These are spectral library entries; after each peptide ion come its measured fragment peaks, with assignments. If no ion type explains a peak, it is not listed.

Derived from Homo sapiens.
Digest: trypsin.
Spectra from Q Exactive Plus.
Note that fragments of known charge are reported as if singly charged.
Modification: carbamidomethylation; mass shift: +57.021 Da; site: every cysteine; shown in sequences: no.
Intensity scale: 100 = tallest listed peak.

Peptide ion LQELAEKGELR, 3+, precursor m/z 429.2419
102.055   2 Imm-E;
157.133   2 LA-CO internal;
175.119   6 y1;
185.128   1 LA internal;
201.087   4 AE internal;
215.139   7 EL-CO internal;
225.123   7 b2-NH3;
230.113   2 QE-CO internal;
240.097   2 QE-H2O internal;
242.150   12 b2;
243.133   4 EL internal;
258.108   3 QE internal;
288.203   16 y2;
301.685   3 y5²⁺;
314.170   2 ELA internal;
354.166   5 b3-NH3;
357.201   2 y6-H2O²⁺;
366.205   2 y6²⁺;
371.192   5 b3;
474.267   23 y4;
577.812   19 y10-H2O²⁺;
602.363   15 y5;
731.406   10 y6;
802.441   32 y7;
915.524   27 y8;
1026.558   32 y9-H2O;
1044.568   61 y9;
1154.617   5 y10-H2O;
1155.603   100 y10-NH3;
1172.626   34 y10
Probability: 0.99

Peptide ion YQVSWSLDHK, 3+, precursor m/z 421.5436
110.071   5 Imm-H;
129.102   7 y1-H2O;
130.086   2 y1-NH3;
136.076   100 Imm-Y;
147.112   5 y1;
159.092   26 Imm-W;
159.113   2 VS-CO internal;
173.129   2 SL-CO internal;
183.113   5 SL-H2O internal;
187.108   3 VS internal;
200.139   3 QV-CO internal;
201.124   1 SL internal;
228.134   3 QV internal;
253.093   3 DH internal;
264.135   2 a2;
266.160   4 y2-H2O;
274.119   3 b2-H2O;
275.102   4 b2-NH3;
284.172   19 y2;
292.129   27 b2;
300.160   5 y5²⁺;
366.174   2 LDH internal;
391.197   3 b3;
393.197   2 y6²⁺;
399.199   10 y3;
427.711   1 y7-H2O²⁺;
453.208   1 SLDH internal;
486.251   6 y8²⁺;
494.271   1 y4-H2O;
512.283   8 y4;
541.272   8 y9-H2O²⁺;
581.307   5 y5-H2O;
599.315   34 y5;
785.388   8 y6;
872.423   10 y7;
1082.525   25 y9-NH3
Probability: 0.99

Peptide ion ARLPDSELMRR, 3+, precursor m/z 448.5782
104.053   3 Imm-M;
175.119   2 y1;
211.119   2 b2-NH3;
445.235   1 y3-NH3;
553.309   6 b5;
558.319   1 y4-NH3;
575.343   3 y4;
769.380   2 b7;
791.418   13 y6;
1003.500   3 y8;
1116.582   4 y9;
1169.612   1 b10;
1343.721   100 p
Probability: 0.99

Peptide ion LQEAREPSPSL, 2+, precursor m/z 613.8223
101.071   2 Imm-Q;
102.055   3 Imm-E;
132.102   2 y1;
185.092   12 PS internal;
214.155   7 a2;
219.134   3 y2;
225.123   11 b2-NH3;
242.149   38 b2;
316.187   51 y3;
371.191   5 b3;
403.221   2 y4;
500.273   3 y5;
539.272   2 b10-H2O²⁺;
557.278   7 y10²⁺;
598.327   2 b5;
727.373   12 b6;
785.410   3 y7;
856.452   16 y8;
883.458   5 a8;
893.439   17 b8-H2O;
911.457   58 b8;
967.484   9 y9-H2O;
985.492   100 y9;
1095.540   26 b10;
1096.512   8 y10-NH3;
1113.564   2 y10;
1226.640   41 p
Probability: 0.99